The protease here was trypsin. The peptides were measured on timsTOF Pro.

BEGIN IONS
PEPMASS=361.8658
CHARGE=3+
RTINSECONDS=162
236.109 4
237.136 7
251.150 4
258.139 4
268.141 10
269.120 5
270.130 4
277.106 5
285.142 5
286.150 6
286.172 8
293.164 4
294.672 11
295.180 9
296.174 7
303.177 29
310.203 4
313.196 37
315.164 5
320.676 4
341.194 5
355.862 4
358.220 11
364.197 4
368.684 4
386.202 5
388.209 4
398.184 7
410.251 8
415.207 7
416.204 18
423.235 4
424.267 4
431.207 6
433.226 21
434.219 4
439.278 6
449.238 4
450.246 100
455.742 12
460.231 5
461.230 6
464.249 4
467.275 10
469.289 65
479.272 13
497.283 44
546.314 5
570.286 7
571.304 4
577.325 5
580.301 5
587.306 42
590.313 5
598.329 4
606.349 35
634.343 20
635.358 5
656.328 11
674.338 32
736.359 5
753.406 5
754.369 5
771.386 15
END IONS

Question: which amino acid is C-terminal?
R (arginine).

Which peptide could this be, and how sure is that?
GVRPSHFQR (prob. 99%)

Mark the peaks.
{"y3": 450.246, "a5": 469.289, "b5": 497.283, "y4": 587.306, "b3": 313.196, "a6": 606.349, "y5": 674.338, "y2": 303.177, "b6": 634.343, "y6": 771.386, "b5-H2O": 479.272, "y5-H2O": 656.328, "b4": 410.251, "b3-NH3": 296.174, "y2-NH3": 286.150, "y6-NH3": 754.369, "y6++": 386.202, "int. RPS": 341.194, "y7++": 464.249, "prec-H2O+++": 355.862}

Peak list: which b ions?
b3, b4, b5 and b6.